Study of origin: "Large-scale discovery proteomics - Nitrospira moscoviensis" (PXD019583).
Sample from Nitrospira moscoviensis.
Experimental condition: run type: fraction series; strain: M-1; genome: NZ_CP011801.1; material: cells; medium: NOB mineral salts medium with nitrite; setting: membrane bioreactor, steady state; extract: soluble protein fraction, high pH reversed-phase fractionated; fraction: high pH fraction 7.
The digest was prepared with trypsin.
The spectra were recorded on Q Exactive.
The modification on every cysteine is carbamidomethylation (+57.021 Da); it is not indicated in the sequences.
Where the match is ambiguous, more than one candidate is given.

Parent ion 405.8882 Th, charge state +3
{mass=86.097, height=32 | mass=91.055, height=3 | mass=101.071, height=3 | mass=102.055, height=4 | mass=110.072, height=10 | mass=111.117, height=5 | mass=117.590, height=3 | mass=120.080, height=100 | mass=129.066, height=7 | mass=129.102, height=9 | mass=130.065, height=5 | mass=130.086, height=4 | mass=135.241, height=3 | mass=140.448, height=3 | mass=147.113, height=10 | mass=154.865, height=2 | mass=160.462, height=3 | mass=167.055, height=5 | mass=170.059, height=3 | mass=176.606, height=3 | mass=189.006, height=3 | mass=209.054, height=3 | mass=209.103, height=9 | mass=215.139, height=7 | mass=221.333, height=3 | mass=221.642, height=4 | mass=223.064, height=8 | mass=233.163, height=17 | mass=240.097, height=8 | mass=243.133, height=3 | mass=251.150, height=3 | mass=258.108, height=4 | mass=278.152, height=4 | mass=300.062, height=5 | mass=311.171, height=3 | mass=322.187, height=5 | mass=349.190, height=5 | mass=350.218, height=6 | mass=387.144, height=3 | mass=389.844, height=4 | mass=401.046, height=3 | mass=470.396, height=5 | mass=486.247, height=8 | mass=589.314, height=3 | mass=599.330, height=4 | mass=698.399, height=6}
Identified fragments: imm L/I 86.097, imm Q 101.071, imm E 102.055, imm H 110.072, imm F 120.080, y1-H2O 129.102, y1-NH3 130.086, y1 147.113, internal HA 209.103, internal LE-CO 215.139, a2 233.163, internal EQ-H2O 240.097, internal LE 243.133, internal LH 251.150, internal EQ 258.108, y2 278.152, internal LHA 322.187, y3 349.190, internal VLH 350.218, y4 486.247, y5 599.330, y6 698.399
Top hit: FLEQVLHAMK, probability 0.99
Modifications: none; Calculated monoisotopic mass: 1214.6482 Da; Matched intensity: 74%; Backbone bonds with an ion: 6 of 9; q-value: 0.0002; From protein: Putative HTH-type transcriptional regulator, rrf2 family (NITMOv2_0333, A0A0K2G719); Residues: 41-50; Neutral mass: 1214.643 Da; Stretches of unproven order: F1-Q4